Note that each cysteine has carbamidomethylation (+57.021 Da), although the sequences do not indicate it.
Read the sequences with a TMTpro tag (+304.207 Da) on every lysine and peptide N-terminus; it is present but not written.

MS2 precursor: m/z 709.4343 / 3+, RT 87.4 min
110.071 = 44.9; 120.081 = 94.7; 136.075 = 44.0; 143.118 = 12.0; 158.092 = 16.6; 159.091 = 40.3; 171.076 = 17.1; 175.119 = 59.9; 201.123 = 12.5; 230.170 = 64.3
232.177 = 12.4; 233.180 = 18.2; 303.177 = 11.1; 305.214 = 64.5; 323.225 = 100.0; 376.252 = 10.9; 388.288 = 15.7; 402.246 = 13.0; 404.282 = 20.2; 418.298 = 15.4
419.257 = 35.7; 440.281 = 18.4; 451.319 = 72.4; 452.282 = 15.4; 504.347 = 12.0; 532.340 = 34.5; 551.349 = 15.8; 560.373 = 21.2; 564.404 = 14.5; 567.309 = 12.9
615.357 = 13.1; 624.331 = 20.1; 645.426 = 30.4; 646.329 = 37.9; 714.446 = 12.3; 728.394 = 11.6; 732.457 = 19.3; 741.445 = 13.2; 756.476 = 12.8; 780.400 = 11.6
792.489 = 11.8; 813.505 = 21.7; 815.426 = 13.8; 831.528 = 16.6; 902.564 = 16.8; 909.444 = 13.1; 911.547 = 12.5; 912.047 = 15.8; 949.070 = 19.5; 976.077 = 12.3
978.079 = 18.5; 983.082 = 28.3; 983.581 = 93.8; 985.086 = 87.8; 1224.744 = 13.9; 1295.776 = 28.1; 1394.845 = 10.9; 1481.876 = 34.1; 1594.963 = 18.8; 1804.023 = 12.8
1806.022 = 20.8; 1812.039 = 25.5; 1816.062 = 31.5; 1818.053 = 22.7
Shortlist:
#1 NLLSVAYKNVIGAR (firm, 99%)
Modifications: only the fixed ones | Elemental formula: C84[13C]14H166N22[15N]4O25 | Theoretical neutral mass: 2125.2869 Da | Mass error: -2.7 ppm | Intensity explained: 29% | Neutral mass: 2125.281 Da | Stretches of unproven order: Y7-I11, G12-A13
Annotation: Imm-Y (136.08); y1-NH3 (158.09); y1 (175.12); y3 (303.18); whole tag (305.21); b1 (419.26); a2 (504.35); b2 (532.34); b3 (645.43); b4-H2O (714.45); b4 (732.46); y11(2+) (741.45); b5 (831.53); b6 (902.56); y8 (1224.74); y9 (1295.78); y10 (1394.85); y11 (1481.88); y12 (1594.96)

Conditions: The sample was obtained from Homo sapiens. The proteins underwent trypsin digestion. Instrument: Orbitrap Exploris 480; fragmentation: HCD.